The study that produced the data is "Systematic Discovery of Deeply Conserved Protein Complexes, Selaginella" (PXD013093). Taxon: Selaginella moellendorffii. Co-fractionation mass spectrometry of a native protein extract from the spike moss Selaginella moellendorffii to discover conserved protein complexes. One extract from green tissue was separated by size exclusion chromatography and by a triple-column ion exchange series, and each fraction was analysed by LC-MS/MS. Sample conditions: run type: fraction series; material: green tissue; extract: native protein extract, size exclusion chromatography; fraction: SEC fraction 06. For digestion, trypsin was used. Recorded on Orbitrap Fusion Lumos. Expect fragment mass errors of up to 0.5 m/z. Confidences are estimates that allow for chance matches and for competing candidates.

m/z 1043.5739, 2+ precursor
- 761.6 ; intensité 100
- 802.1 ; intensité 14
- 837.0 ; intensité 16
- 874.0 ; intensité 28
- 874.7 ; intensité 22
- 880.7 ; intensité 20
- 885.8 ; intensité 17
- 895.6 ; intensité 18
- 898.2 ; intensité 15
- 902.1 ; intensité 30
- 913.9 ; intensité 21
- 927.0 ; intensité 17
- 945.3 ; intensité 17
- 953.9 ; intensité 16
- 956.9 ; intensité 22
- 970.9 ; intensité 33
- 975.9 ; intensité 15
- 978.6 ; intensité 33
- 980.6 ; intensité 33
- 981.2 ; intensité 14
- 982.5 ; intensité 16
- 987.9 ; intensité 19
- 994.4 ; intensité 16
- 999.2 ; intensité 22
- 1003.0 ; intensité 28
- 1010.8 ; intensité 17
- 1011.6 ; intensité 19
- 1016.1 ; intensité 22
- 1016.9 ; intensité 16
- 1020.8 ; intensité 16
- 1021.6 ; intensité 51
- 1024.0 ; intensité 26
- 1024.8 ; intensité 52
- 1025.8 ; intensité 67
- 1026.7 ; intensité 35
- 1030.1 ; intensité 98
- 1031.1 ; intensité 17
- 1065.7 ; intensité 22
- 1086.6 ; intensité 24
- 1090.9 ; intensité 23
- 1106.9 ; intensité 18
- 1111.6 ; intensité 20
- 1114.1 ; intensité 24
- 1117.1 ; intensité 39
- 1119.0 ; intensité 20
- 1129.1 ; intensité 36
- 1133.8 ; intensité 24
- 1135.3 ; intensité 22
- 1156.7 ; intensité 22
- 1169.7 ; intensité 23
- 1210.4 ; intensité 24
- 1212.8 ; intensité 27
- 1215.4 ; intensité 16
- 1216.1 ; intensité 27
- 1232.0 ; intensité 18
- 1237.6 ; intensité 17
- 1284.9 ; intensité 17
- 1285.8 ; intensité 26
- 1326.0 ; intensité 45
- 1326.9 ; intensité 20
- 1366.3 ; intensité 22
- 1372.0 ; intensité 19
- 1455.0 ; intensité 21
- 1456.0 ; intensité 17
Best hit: AASGDLENLVELLPGFLSLK [weak]; or DSRRPFPTGTPTGILKWR picked at isotope +1 [very weak]
The fragments do not clearly separate these candidates.
Assigned peaks (top candidate): 761.6: y(7), 1326.0: b(13), 1117.1: y(10), 970.9: b(10), 1216.1: y(11), 1212.8: b(12), 874.7: y(8), 1326.9: b(13) isotope, 987.9: y(9)